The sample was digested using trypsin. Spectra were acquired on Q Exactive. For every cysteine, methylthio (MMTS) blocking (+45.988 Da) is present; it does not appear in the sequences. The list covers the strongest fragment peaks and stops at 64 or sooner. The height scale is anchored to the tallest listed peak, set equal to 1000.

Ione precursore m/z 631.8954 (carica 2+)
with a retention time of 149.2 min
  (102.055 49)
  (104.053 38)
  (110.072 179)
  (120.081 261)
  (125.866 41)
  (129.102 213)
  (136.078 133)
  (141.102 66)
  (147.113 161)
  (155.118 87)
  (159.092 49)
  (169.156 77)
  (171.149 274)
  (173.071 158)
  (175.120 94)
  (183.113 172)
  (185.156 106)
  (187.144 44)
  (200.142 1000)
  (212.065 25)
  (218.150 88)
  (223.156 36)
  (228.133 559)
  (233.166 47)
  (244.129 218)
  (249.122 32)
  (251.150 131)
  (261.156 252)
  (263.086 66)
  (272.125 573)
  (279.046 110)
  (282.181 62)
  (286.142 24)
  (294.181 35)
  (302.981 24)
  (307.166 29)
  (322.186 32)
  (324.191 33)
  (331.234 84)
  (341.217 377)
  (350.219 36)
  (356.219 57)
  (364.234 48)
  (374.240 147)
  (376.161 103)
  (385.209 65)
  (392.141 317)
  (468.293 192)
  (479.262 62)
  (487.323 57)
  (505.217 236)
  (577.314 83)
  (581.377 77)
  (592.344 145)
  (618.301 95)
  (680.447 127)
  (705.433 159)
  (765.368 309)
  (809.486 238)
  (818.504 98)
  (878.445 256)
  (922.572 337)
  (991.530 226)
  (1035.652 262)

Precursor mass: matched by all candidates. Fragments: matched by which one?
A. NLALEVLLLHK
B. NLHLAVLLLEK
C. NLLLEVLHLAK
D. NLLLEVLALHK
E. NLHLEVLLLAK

C (NLLLEVLHLAK). Ion types: b and y; matched: 3 for A, 3 for B, 11 for C, 9 for D and 5 for E.

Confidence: 0.99
Marked peaks: 102.06 -> E immonium; 110.07 -> H immonium; 129.10 -> y1-H2O; 147.11 -> y1; 200.14 -> a2; 218.15 -> y2; 228.13 -> b2; 322.19 -> internal-HLA; 324.19 -> b3-NH3; 331.23 -> y3; 341.22 -> b3; 350.22 -> internal-VLH; 356.22 -> internal-LLE; 364.23 -> internal-LHL; 468.29 -> y4; 479.26 -> internal-EVLH; 581.38 -> y5; 680.45 -> y6; 809.49 -> y7; 922.57 -> y8; 1035.65 -> y9
Another precursor seems to contribute: DGVILCELINK, charge 2, m/z 631.83; its peaks: 261.16 -> y2; 272.13 -> b3; 374.24 -> y3; 385.21 -> b4; 487.32 -> y4; 765.37 -> y6; 878.45 -> y7; 991.53 -> y8